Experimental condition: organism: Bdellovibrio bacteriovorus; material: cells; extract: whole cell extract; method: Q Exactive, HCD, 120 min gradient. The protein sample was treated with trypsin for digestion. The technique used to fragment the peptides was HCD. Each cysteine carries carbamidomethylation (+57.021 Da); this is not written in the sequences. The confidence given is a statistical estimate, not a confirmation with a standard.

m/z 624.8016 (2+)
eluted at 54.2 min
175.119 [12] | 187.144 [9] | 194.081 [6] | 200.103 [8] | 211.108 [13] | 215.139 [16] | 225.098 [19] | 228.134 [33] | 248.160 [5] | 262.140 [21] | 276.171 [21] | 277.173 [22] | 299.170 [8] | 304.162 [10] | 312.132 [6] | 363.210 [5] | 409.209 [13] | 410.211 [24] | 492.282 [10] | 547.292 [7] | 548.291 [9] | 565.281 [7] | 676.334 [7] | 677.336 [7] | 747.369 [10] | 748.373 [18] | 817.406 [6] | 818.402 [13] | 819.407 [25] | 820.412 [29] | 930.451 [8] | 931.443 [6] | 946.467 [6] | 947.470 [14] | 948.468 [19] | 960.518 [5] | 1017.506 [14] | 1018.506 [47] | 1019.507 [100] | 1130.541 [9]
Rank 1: SHSM[+15.9949]GIGAPFTK
Posterior probability: 90%
Elemental formula: C54H85N15O17S
Theoretical neutral mass: 1247.5969 Da
Mass error: -6.6 ppm
Source protein: Histidine ammonia-lyase (B9G79_05545, A0A1Z3N6K1)
Protein positions: 81-92
Protein's organism: Bdellovibrio bacteriovorus
Fragment annotation: b2 225.098; y4 492.282; b3 312.132; y10-CH4SO 960.518; y2 248.160